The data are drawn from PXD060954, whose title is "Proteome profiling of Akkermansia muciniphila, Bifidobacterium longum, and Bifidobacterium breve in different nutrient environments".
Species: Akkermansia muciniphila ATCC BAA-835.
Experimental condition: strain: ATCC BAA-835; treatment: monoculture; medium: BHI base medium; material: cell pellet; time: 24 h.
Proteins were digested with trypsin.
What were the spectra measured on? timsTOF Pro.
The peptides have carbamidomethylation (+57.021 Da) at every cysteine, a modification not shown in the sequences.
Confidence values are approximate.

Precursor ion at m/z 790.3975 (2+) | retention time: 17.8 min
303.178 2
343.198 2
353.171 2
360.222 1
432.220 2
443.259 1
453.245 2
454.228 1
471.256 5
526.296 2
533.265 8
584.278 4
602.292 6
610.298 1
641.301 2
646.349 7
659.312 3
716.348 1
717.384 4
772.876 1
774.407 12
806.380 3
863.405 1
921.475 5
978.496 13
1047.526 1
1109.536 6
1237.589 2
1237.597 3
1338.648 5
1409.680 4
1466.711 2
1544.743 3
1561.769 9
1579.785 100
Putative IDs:
  LGATQMGFGAITEQR 0.99
Formula: C67H110N20O22S
Monoisotopic mass: 1578.7824 Da
Precursor error: -1.3 ppm
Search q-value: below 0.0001
Source protein: ATP-dependent Clp protease ATP-binding subunit ClpX (clpX, B2UQZ1)
Protein positions: 303-317
Protein's organism: Akkermansia muciniphila
Observed mass: 1578.780 Da
Ions assigned: 303.178 is y2+, 432.220 is y3+, 533.265 is y4+, 646.349 is y5+, 717.384 is y6+, 774.407 is y7+, 921.475 is y8+, 978.496 is y9+, 1109.536 is y10+, 1237.597 is y11+, 1338.648 is y12+, 1409.680 is y13+, 1466.711 is y14+, 343.198 is b4+, 471.256 is b5+, 602.292 is b6+, 659.312 is b7+, 806.380 is b8+, 863.405 is b9+, 1047.526 is b11+, 610.298 is y11-H2O++, 453.245 is b5-H2O+, 454.228 is b5-NH3+, 584.278 is b6-H2O+, 641.301 is b7-H2O+, 443.259 is a5+, 1579.785 is parent+